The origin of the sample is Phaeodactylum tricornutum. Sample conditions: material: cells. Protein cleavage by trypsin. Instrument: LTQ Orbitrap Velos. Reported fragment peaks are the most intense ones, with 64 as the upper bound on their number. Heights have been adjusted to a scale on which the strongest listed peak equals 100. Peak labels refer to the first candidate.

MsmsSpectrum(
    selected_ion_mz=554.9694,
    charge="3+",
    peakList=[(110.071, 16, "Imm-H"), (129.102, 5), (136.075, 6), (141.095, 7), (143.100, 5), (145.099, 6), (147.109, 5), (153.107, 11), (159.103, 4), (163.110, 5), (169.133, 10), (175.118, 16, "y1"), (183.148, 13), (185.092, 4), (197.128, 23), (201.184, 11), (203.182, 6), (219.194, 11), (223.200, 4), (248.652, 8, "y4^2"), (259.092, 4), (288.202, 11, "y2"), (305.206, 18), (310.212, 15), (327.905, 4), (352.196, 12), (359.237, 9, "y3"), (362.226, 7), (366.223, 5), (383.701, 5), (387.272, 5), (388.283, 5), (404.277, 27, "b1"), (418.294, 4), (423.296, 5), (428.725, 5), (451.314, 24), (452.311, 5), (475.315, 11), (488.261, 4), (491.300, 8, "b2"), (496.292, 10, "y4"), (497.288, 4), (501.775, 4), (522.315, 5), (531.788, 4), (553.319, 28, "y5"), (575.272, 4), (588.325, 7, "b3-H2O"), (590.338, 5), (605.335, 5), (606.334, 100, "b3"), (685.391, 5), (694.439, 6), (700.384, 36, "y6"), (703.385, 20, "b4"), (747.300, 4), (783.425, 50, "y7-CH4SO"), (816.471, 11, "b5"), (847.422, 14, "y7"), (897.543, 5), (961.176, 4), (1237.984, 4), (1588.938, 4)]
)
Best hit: [iTRAQ8plex]-VSDPIM[Oxidation]FGHAIR
Certainty: 0.99
Competing matches: -
PTMs: an iTRAQ 8-plex tag on the N-terminus and oxidation on M6
Elemental formula: C67[13C]7H119N20[15N]O20S
Calculated mass: 1661.8866 Da
Share of listed intensity explained: 52%
Backbone bonds with an ion: 11 of 11
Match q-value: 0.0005
Protein: Isocitrate dehydrogenase (NADP(+)) (PHATRDRAFT_45017, B7FVA8)
Location: 331-342
Organism: Phaeodactylum tricornutum